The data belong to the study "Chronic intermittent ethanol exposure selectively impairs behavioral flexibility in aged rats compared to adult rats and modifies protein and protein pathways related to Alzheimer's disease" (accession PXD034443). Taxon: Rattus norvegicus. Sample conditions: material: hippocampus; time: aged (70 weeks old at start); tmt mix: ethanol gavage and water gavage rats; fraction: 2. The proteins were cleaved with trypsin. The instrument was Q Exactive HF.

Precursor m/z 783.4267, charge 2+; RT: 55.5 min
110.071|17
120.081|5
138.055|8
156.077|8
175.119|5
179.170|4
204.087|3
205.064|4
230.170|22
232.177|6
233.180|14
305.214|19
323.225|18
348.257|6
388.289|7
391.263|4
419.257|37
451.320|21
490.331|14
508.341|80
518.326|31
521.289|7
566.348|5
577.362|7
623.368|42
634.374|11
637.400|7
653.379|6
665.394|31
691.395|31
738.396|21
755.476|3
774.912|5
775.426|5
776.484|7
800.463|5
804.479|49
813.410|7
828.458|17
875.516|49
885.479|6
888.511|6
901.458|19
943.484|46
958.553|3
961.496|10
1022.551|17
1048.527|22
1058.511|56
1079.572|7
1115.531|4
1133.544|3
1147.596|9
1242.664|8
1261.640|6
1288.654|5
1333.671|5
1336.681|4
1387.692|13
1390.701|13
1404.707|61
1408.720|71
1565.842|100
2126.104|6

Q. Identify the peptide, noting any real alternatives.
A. [+304.2071]-NVFYDN[+0.9840]GK[+304.2071]
Estimated confidence: secure

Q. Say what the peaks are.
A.
ion	m/z
precursor	1565.842
y2	508.341
b6	1058.511
b5	943.484
y3	623.368
b1	419.257
b3	665.394
b2	518.326
y6	1048.527
y1	451.320
y4	738.396
tag ion	305.214
y5	901.458
b4	828.458
a2	490.331
y7	1147.596
a3	637.400
a4	800.463
immonium F	120.081
precursor-NH3(2+)	774.912
b7	1115.531
a1	391.263

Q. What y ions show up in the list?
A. y1, y2, y3, y4, y5, y6 and y7.